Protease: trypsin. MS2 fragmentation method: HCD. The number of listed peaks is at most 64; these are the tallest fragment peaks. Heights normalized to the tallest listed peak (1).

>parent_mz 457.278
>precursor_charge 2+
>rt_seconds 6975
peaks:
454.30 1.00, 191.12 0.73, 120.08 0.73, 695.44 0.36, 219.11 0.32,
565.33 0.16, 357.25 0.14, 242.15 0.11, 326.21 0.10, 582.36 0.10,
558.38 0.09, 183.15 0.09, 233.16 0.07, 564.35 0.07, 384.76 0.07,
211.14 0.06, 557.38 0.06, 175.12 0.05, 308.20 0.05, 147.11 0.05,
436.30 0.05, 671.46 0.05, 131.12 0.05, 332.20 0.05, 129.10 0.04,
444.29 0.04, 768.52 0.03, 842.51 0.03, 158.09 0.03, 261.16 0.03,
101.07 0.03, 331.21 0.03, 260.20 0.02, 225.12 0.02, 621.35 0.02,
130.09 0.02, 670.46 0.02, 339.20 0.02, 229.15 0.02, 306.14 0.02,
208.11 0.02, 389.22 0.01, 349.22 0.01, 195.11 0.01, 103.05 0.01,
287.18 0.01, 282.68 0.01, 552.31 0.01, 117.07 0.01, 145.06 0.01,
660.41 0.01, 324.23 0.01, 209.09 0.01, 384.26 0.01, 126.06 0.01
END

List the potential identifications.
AFLQPPLK
Match probability: 99%

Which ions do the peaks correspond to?
imm(Q) = 101.07, imm(F) = 120.08, y1-H2O = 129.10, y1-NH3 = 130.09, y1 = 147.11, int(PL-CO) = 183.15, a2 = 191.12, int(PP) = 195.11, int(PL) = 211.14, b2 = 219.11, int(FL-CO) = 233.16, int(LQ) = 242.15, y2 = 260.20, int(FL) = 261.16, int(PPL) = 308.20, b3 = 332.20, int(LQP) = 339.20, y3 = 357.25, int(FLQ) = 389.22, y4-H2O = 436.30, y4 = 454.30, y5-NH3 = 565.33, y5 = 582.36, y6 = 695.44, y7 = 842.51